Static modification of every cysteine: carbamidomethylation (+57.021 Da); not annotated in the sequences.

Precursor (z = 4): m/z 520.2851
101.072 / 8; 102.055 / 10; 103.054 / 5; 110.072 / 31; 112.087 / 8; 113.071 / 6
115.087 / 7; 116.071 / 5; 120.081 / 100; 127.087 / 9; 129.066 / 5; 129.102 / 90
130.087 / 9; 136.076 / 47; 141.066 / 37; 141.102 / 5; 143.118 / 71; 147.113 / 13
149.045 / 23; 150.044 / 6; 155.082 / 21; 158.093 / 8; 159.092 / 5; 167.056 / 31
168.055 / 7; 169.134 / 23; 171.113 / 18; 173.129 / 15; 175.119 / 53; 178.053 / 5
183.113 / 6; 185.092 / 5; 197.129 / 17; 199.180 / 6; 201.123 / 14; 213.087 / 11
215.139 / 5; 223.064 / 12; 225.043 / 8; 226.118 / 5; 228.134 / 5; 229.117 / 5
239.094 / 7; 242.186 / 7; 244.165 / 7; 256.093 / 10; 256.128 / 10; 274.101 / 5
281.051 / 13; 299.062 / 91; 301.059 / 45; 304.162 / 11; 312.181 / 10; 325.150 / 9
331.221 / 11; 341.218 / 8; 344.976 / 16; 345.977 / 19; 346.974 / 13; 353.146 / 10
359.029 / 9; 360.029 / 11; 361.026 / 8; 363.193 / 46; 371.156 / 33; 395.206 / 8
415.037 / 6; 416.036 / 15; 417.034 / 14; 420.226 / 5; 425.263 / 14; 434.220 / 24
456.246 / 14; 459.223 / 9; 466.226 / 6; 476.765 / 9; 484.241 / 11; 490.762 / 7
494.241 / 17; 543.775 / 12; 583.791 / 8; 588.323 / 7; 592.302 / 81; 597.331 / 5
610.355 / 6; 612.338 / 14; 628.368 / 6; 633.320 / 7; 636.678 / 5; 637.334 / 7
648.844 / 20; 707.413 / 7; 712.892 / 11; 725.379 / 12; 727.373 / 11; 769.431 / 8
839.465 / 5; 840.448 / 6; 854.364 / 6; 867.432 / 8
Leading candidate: AVPGTDLKIPVFDAGHERR [99%]
Calculated monoisotopic mass: 2077.1069 Da
Precursor error: +2.1 ppm
Matched intensity: 39%
Source protein: DNA methyltransferase 1-associated protein 1 (DMAP1, Q9NPF5)
Neutral mass: 2077.111 Da
Residues whose order the peaks leave open: A1-V2, P3-D6, L7-K8, F12-D13, G15-E17
Annotation: y1 at 175.119; y2 at 331.221; y6 at 725.379; y6++ at 363.193; y8++ at 494.241; y9++ at 543.775; y10++ at 592.302; y10+++ at 395.206; y11++ at 648.844; y13++ at 769.431; y17+++ at 636.678; b2 at 171.113; b14++ at 712.892; y1-NH3 at 158.093; y10-NH3++ at 583.791; a2 at 143.118; internal-GTD-H2O at 256.093; internal-PGT at 256.128; internal-GTD at 274.101; internal-PGTD at 371.156; internal-PVFD at 459.223; internal-PGTDL at 484.241; internal-PGTDLK at 612.338; immonium E at 102.055; immonium H at 110.072; immonium R-NH3 at 112.087; immonium F at 120.081

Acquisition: The specimen is from Homo sapiens. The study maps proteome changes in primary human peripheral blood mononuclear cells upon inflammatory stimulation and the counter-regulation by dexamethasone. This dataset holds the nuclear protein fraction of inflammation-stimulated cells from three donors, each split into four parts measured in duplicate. Conditions of this sample: material: peripheral blood mononuclear cells; treatment: inflammatory stimulation; extract: nuclear proteins; method: Q Exactive LC-MS/MS. The protease here was trypsin. The peptide ions were fragmented by HCD.